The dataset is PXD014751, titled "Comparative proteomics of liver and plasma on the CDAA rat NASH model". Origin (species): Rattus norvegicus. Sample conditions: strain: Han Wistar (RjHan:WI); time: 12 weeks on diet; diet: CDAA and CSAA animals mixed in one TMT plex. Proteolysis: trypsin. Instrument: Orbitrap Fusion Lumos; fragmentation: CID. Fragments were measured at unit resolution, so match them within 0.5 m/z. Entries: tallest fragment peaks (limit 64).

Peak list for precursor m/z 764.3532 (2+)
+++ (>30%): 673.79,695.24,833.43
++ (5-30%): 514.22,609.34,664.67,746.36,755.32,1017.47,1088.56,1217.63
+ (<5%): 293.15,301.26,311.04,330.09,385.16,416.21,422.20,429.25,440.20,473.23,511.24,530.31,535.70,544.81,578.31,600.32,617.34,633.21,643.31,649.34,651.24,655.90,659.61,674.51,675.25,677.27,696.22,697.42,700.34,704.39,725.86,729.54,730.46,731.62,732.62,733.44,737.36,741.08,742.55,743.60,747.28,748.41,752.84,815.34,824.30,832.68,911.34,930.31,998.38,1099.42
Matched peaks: 311.04 y2 +EY | 440.20 y3 +E | 511.24 y4 +A | 695.24 y6 +PS | 824.30 y7 +E | 911.34 y8 +S | 998.38 y9 +S | 530.31 b3 +(+229.16)-AQT | 617.34 b4 +S | 704.39 b5 +S | 833.43 b6 +E | 1017.47 b8 +PS | 1088.56 b9 +A | 1217.63 b10 +E | 293.15 y2-H2O | 422.20 y3-H2O | 677.27 y6-H2O | 755.32 precursor-H2O^2 | 696.22 y6 13C
First choice: (+229.16)-AQTSSEPSAEEY [very strong]
Molecular formula: C61[13C]4H99N14[15N]O27; Calculated mass: 1526.6939 Da; Error: -1.4 ppm; Protein: Glutamate--cysteine ligase catalytic subunit (Gclc, P19468); Organism: Rattus norvegicus; Specificity: one end was not made by the enzyme; Stretches of unproven order: A1-T3, P7-S8, E11-Y12